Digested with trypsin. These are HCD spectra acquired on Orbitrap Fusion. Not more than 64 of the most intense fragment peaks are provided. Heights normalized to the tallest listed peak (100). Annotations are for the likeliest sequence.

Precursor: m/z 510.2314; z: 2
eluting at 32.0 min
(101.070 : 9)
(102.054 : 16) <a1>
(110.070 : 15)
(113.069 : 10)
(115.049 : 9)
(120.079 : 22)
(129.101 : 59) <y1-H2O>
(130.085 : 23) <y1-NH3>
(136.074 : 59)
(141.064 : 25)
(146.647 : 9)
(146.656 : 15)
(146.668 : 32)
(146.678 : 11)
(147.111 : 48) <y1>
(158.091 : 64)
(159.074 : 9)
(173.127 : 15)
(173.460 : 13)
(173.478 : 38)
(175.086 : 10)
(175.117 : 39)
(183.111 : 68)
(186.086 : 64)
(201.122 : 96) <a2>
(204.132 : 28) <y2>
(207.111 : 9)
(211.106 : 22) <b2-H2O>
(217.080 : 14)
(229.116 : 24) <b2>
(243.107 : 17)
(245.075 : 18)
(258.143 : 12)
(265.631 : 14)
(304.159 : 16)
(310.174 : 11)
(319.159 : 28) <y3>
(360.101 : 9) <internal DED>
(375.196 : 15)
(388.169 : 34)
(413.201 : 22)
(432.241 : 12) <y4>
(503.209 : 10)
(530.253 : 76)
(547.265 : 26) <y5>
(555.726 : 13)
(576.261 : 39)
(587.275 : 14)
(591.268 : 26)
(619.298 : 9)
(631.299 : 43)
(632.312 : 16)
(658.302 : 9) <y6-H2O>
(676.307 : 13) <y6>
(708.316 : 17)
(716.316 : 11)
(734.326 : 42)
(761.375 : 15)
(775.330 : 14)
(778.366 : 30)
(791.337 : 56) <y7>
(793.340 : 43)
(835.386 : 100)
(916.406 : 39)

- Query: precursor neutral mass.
  Using (m/z − 1.00728) × 2, the mass is 1018.448 Da.

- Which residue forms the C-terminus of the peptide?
  Lysine, symbol K.

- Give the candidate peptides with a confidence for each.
  EVDEDLDGK
ID confidence: 99%
Other possibilities: none in contention
Likely also present: NAGFTPEER (2+), giving y1 175.117, b2 186.086, b3 243.107, y2 304.159, y4 530.253, y5 631.299, y6 778.366, y7 835.386